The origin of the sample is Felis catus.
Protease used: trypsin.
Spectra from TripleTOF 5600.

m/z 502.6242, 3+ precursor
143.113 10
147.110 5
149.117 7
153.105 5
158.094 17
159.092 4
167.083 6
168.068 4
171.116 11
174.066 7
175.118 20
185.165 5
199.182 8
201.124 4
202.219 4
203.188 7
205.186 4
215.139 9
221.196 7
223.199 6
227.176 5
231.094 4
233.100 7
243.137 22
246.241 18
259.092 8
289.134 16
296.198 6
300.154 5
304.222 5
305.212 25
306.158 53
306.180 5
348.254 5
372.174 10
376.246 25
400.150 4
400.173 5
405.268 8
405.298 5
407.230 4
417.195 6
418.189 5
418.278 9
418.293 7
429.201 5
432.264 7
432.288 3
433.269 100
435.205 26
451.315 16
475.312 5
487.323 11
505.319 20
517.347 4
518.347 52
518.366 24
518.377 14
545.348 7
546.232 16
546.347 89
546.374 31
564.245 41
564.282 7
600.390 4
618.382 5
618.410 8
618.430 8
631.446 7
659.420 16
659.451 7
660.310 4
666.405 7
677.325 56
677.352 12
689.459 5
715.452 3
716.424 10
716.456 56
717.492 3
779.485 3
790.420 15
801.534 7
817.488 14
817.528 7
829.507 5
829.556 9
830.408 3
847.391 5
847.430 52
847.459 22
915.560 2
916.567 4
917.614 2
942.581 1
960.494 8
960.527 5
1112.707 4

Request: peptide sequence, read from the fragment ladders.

A precursor at m/z 502.6242 with charge 3+ means a neutral mass of 1504.851 Da.

y ions read from the C-terminal end; the starting point is water plus a proton (19.018):
y1 175.118: +156.100 = R
y2 306.158: +131.040 = M
y3 435.205: +129.047 = E
y4 564.245: +129.040 = E
y5 677.325: +113.080 = L/I
y6 790.420: +113.095 = L/I
y7 847.430: +57.010 = G
y8 960.527: +113.097 = L/I
End of the y ladder to MH+: 545.33 = a gap (could be L/I + Q, after taking off the terminal +304.21, in either order)

b series | from N-terminus | start H+ (1.007):
b1 376.246: +375.239 = A with the terminal +304.21
b2 433.269: +57.023 = G
b3 546.347: +113.078 = L/I
b5 716.456: +170.109 = a gap (could be A + V, or G + L/I, in either order)
b6 829.556: +113.100 = L/I

Record: peptide (+304.21)-AGLLGLLEEMR, matched; mass 1504.859 Da, calculated. Note that the steps do not separate L from I.

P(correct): 0.99
Peak identities:
m/z 158.09: y1-NH3
m/z 175.12: y1
m/z 199.18: int LL-CO
m/z 227.18: int LL
m/z 259.09: int EE
m/z 289.13: y2-NH3
m/z 305.21: cleaved tag
m/z 306.16: y2
m/z 348.25: a1
m/z 372.17: int LEE
m/z 376.25: b1
m/z 405.27: a2
m/z 417.20: y3-H2O
m/z 433.27: b2
m/z 435.21: y3
m/z 518.37: a3
m/z 546.23: y4-H2O
m/z 546.35: b3
m/z 564.25: y4
m/z 631.45: a4
m/z 659.45: b4
m/z 660.31: y5-NH3
m/z 677.33: y5
m/z 716.46: b5
m/z 790.42: y6
m/z 829.56: b6
m/z 830.41: y7-NH3
m/z 847.43: y7
m/z 960.53: y8